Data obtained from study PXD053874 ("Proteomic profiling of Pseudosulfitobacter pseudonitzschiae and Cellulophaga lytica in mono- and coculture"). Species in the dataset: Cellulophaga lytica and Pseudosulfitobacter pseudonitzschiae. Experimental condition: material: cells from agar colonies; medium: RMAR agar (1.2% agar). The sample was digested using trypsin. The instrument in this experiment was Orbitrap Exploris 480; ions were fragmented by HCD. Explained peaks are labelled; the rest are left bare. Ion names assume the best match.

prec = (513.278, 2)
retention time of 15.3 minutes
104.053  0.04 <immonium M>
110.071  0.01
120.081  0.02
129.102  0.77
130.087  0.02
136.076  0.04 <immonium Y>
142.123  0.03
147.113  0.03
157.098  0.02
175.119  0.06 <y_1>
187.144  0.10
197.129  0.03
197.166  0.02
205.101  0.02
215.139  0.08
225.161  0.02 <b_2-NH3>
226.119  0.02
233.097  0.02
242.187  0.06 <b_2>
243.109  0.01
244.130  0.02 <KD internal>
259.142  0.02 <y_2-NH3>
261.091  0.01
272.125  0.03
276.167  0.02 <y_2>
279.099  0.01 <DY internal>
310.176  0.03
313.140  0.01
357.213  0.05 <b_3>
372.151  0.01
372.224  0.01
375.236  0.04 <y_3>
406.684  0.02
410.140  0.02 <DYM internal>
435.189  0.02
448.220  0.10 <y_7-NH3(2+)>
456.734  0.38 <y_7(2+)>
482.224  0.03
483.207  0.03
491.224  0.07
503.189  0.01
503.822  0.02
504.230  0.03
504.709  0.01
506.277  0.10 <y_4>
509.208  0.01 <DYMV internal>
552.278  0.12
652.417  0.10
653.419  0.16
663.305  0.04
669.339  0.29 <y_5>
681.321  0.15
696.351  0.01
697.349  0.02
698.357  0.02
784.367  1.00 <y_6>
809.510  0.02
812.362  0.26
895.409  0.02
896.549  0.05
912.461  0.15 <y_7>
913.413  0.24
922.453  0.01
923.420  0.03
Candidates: {"IKDYMVTR": "99%"}
Mods: none
Molecular formula: C45H76N12O13S
Calculated mass: 1024.5376 Da
Intensity explained: 47%
Bond coverage: 7 of 7
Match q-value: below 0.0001
From protein: Redoxin domain protein (Celly_2267, F0RG96)
Species: Cellulophaga lytica
Measured neutral mass: 1024.541 Da
Stretches of unproven order: none
Likely also present: ITMEGGQYK/2 at m/z 513.75, with 147.113 = y_1 | 215.139 = b_2 | 310.176 = y_2 | 552.278 = y_5 | 681.321 = y_6 | 812.362 = y_7 | 913.413 = y_8